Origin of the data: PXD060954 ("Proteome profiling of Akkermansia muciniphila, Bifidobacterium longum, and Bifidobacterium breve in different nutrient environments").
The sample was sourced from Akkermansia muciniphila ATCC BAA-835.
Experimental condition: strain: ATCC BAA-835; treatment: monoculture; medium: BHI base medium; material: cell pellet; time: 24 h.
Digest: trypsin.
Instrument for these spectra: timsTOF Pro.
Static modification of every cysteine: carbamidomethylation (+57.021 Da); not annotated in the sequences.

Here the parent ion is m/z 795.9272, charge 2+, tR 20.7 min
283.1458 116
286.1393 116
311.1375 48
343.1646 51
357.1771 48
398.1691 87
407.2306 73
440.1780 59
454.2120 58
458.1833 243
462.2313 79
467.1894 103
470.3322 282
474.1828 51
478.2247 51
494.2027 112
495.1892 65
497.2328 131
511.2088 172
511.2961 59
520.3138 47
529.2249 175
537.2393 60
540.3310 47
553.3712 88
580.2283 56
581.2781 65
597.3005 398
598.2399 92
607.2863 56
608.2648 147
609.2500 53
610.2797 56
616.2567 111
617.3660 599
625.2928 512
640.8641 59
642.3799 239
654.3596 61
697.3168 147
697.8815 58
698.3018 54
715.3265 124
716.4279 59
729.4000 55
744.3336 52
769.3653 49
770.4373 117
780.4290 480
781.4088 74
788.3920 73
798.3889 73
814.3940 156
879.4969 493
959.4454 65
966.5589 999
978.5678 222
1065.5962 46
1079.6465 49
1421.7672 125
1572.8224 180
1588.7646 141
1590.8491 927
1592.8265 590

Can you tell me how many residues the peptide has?
The peptide has 14 residues.

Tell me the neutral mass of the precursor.
It is 1589.840 Da, since (m/z − 1.00728) × 2 gives that value.

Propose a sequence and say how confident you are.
{"YFSNLPVQGDPLLK": "99%"}

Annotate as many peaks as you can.
a2 283.1458
b2 311.1375
b3 398.1691
int. FSNL 462.2313
y4 470.3322
b4-H2O 494.2027
b4-NH3 495.1892
int. PVQGD 497.2328
y10++ 540.3310
a5 597.3005
b5-H2O 607.2863
b5-NH3 608.2648
b5 625.2928
y12++ 640.8641
y6 642.3799
y7 770.4373
y9 966.5589
y10 1079.6465
precursor 1590.8491

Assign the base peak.
At m/z 966.5589: y9, corresponding to the last 9 residues (PVQGDPLLK), charge 1+.